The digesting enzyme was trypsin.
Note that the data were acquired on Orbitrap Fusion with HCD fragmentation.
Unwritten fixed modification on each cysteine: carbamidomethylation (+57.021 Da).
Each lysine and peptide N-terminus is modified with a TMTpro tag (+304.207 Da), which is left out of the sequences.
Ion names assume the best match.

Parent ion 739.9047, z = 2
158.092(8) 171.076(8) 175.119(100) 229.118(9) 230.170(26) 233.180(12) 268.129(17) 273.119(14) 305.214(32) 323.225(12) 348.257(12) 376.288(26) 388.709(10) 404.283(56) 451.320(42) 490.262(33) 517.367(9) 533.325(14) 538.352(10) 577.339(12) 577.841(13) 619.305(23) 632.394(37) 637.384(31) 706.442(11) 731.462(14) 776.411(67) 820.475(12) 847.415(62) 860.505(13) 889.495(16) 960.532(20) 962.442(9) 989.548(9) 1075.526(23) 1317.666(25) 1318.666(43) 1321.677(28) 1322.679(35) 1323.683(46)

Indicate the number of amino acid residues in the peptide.
Peptide length = 10 residues.

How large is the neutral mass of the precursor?
Mass (neutral) 1477.795 Da, computed as (m/z − 1.00728) × 2.

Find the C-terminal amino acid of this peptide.
R, that is, arginine.

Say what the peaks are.
y1 +R 175.119 | y4 +TVD 490.262 | y5 +E 619.305 | y7 +VE 847.415 | y8 +D 962.442 | y9 +L 1075.526 | b1 +V 404.283 | b2 +L 517.367 | b3 +D 632.394 | b4 +V 731.462 | b5 +E 860.505 | b6 +E 989.548 | y1-NH3 158.092 | y2-NH3 273.119 | a1 376.288 | internal-LD 229.118 | whole tag 305.214

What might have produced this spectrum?
1. VLDVEETVDR, 0.99
Probably mixed in: VEQDLAM(+15.99)GTDAEGEK, charge 3, m/z 739.71; its peaks: y1 451.320 | b2 533.325 | y3 637.384 | b4 776.411 | b5 889.495 | b6 960.532